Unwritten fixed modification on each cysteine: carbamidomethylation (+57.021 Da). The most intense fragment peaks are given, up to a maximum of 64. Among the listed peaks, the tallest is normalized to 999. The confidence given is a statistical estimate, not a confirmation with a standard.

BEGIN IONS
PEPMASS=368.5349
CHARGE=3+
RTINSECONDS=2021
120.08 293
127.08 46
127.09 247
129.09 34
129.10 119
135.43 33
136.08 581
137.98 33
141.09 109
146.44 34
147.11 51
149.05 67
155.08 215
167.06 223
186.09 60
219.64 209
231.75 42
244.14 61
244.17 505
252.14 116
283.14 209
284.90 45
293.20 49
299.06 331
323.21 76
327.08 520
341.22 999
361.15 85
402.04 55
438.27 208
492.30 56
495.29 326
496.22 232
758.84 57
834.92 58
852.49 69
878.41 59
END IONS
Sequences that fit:
1) YFQGLGPPPK (very high)
Modifications: none
Monoisotopic mass: 1102.5811 Da
Error: +1.6 ppm
Explained intensity: 68%
Cleavages seen: 6 of 9
Observed mass: 1102.583 Da
Residues whose order the peaks leave open: Y1-G4
Explained peaks:
120.08  immonium F
127.09  int. GP-CO
129.10  y1-H2O+
136.08  immonium Y
147.11  y1+
155.08  int. GP
186.09  int. QG
219.64  y4++
244.17  y2+
252.14  int. GPP
283.14  a2+
323.21  y3-H2O+
341.22  y3+
438.27  y4+
495.29  y5+
496.22  b4+

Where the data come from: The sample derives from Homo sapiens. The protease here was trypsin. The experiment used HCD for fragmentation.